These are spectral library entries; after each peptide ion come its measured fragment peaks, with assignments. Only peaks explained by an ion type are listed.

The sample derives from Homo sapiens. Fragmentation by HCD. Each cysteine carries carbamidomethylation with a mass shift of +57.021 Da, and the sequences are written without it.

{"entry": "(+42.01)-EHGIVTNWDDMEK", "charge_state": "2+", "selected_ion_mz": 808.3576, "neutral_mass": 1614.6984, "mzs": [129.10,130.09,147.11,159.09,201.12,258.14,276.16,281.12,291.11,309.12,348.13,366.14,407.20,417.14,451.23,461.21,479.23,522.22,560.29,578.29,596.75,637.25,661.33,679.34,775.37,793.38,799.35,937.37,979.47,1038.42,1094.49,1137.49,1191.50,1209.52,1250.58,1307.59,1340.55,1469.60], "intensities": [332,232,476,189,87,424,350,369,205,861,115,999,391,114,300,219,962,451,190,836,139,210,194,257,187,390,825,154,127,477,199,561,141,680,157,593,123,149], "ann": ["y(1)-H2O","y(1)-NH3","y(1)","Imm-W","internal VT","y(2)-H2O","y(2)","a(2)","b(2)-H2O","b(2)","b(3)-H2O","b(3)","y(3)","internal WDD","a(4)","b(4)-H2O","b(4)","y(4)","b(5)-H2O","b(5)","b(10)-NH3++","y(5)","b(6)-H2O","b(6)","b(7)-H2O","b(7)","precursor-H2O++","y(7)","b(8)","y(8)","b(9)","y(9)","b(10)-H2O","b(10)","y(10)","y(11)","b(11)","b(12)"]}
Reliability: near certain

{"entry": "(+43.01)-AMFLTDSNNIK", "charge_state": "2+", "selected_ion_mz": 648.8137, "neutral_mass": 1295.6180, "mzs": [120.08,129.10,130.09,147.11,187.14,200.14,202.08,215.14,218.10,228.13,229.09,233.16,246.09,251.12,260.20,261.16,279.12,316.12,357.21,365.16,374.24,393.16,418.16,429.21,431.15,443.74,488.28,506.24,575.31,673.32,690.34,773.38,774.36,791.39,886.47,887.45,904.47,1051.54], "intensities": [418,118,63,184,43,43,47,88,163,41,132,317,999,207,132,264,76,60,50,96,156,367,50,42,126,44,84,41,335,49,282,53,92,723,68,97,434,173], "ann": ["Imm-F","y(1)-H2O","y(1)-NH3","y(1)","internal LT-CO","internal NI-CO","internal SN","internal LT","a(2)","internal NI","internal NN","internal FL-CO","b(2)","internal MF-CO","y(2)","internal FL","internal MF","internal SNN","y(3)-NH3","a(3)","y(3)","b(3)","internal TDSN","internal SNNI","internal DSNN","y(8)-H2O++","y(4)","b(4)","y(5)","y(6)-NH3","y(6)","y(7)-H2O","y(7)-NH3","y(7)","y(8)-H2O","y(8)-NH3","y(8)","y(9)"]}
Reliability: near certain

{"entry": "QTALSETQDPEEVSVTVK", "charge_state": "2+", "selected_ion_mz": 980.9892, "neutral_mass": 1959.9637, "mzs": [129.10,147.11,201.12,202.12,212.10,213.09,217.08,230.11,246.18,283.14,284.12,301.15,318.13,345.14,347.23,356.15,396.22,397.21,414.23,446.30,455.21,471.17,483.26,484.24,533.33,632.40,761.44,956.44,987.54,1102.56,1213.60,1230.62,1331.67,1460.72,1547.74], "intensities": [146,221,116,130,199,108,85,659,118,400,90,501,98,134,328,264,147,204,139,163,222,107,133,181,417,222,125,184,999,275,119,149,233,139,370], "ann": ["y(1)-H2O","y(1)","internal LS","a(2)","b(2)-H2O","b(2)-NH3","internal SE","b(2)","y(2)","b(3)-H2O","b(3)-NH3","b(3)","internal SET","internal TQD","y(3)","internal PEE","b(4)-H2O","b(4)-NH3","b(4)","y(4)","internal PEEV","internal DPEE","b(5)-H2O","b(5)-NH3","y(5)","y(6)","y(7)","b(9)-H2O","y(9)","y(10)","y(11)-NH3","y(11)","y(12)","y(13)","y(14)"]}
Reliability: near certain